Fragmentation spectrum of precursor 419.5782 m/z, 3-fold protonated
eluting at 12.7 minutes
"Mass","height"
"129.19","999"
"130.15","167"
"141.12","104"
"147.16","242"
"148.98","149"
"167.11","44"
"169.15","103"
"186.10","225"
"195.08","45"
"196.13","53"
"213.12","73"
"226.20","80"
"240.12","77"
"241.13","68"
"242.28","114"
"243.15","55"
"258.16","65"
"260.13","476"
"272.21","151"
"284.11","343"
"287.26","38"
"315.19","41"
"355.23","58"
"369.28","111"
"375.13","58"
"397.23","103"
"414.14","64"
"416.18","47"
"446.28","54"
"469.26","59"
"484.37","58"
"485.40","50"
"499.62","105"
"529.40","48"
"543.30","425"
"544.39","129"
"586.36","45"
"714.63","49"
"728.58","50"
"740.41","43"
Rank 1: KETGIGKPADLK
Assignment confidence: very high, 99%
Modified residues: none | Elemental formula: C55H97N15O18 | Explained intensity: 61% | Backbone bonds with an ion: 9 of 11 | Protein match: Putative aliphatic sulfonates-binding protein (KEC54_01430, A0AAX3WFX3) | Species: Methylorubrum extorquens | Order not fixed by the main ion series: K1-E2, T3-G4
Fragment annotation:
147.16 → y1
260.13 → y2
375.13 → y3
446.28 → y4
543.30 → y5
272.21 → y5(2+)
728.58 → y7
258.16 → b2
416.18 → b4
529.40 → b5
586.36 → b6
499.62 → b10(2+)
129.19 → y1-H2O
242.28 → y2-H2O
240.12 → b2-H2O
397.23 → b8-H2O(2+)
544.39 → y5 M+1

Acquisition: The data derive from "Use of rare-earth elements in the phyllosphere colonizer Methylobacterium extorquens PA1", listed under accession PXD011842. Taxonomy: Methylorubrum extorquens PA1. Experimental condition: strain: PA1; material: bacterial cells. Proteolysis was carried out with trypsin. Fragmentation by HCD; spectra measured on Orbitrap Fusion. Fragment m/z values are accurate only to about 0.5.